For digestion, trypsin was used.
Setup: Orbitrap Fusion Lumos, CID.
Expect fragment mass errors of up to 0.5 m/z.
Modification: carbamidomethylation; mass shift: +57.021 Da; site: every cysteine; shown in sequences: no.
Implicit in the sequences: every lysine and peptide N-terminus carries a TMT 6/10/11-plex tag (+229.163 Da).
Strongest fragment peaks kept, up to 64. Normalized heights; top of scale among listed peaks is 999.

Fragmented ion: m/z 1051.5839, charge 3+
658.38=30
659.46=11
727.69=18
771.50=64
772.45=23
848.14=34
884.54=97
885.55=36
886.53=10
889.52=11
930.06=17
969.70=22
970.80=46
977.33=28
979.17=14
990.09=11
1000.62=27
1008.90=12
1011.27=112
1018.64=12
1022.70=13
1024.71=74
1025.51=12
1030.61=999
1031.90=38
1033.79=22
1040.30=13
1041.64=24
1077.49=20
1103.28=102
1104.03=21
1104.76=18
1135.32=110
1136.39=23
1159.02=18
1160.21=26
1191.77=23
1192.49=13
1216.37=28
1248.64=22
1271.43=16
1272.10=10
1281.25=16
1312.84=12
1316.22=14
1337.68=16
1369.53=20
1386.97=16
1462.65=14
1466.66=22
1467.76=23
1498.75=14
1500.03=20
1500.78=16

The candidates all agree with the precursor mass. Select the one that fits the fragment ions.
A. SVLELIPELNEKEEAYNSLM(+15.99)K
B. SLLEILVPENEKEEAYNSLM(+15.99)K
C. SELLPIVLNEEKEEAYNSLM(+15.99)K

Answer: A (SVLELIPELNEKEEAYNSLM(+15.99)K).

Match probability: 99%
Assignments: b4 (658.38) | b4 M+1 (659.46) | b5 (771.50) | b5 M+1 (772.45) | b6 (884.54) | b6 M+1 (885.55) | b13++ (977.33) | y6 (1000.62) | b14++ (1041.64) | y15++ (1135.32) | y16++ (1191.77) | y17++ (1248.64)